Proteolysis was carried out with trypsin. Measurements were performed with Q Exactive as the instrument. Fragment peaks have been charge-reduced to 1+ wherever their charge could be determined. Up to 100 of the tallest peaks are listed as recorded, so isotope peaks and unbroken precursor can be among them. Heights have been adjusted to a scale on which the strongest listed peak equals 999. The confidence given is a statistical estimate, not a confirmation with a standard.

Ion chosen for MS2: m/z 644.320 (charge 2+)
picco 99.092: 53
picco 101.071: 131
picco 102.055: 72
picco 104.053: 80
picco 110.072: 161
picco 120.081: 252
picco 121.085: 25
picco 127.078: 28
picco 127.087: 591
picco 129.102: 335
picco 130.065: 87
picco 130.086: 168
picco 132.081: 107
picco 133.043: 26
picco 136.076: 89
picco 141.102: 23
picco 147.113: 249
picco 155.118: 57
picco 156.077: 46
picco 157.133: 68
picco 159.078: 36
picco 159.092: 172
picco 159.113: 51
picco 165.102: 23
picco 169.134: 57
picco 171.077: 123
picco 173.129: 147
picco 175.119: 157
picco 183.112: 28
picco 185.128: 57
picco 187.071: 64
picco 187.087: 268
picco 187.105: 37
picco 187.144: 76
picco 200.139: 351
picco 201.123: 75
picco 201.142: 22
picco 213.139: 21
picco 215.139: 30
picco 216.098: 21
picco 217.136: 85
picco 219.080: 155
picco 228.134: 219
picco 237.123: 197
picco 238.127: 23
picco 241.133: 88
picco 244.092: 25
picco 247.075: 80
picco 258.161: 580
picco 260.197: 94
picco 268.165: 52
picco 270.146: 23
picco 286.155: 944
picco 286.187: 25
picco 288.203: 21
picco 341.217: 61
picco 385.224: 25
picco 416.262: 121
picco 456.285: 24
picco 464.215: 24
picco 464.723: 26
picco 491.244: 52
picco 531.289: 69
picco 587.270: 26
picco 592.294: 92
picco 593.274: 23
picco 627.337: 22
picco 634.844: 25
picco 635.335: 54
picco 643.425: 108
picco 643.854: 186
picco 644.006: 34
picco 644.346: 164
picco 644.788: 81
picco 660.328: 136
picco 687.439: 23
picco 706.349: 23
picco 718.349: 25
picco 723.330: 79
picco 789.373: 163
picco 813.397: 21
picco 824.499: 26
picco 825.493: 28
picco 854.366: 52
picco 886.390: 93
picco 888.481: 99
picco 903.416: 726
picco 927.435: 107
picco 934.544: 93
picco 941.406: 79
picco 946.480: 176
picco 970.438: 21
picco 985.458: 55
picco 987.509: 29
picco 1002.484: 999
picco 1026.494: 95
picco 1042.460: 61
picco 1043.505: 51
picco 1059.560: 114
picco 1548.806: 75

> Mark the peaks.
y1+ +R at 175.119, y2+ +L at 288.203, y3+ +Q at 416.262, y4+ +D at 531.289, y5+ +E at 660.328, y6+ +E at 789.373, y7+ +N at 903.416, y8+ +V at 1002.484, b2+ +VW at 286.155, b3+ +V at 385.224, y7-NH3+ at 886.390, y8-NH3+ at 985.458, b7-H2O+ at 854.366, a2+ at 258.161, imm. Q at 101.071, imm. E at 102.055, imm. W at 159.092

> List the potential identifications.
1. VWVNEEDQLR | very high, 99%

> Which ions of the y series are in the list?
y1, y2, y3, y4, y5, y6, y7 and y8.

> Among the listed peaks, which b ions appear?
b2 and b3.

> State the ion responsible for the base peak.
m/z 1002.484, ion y8+, the last 8 residues (VNEEDQLR), charge 1+.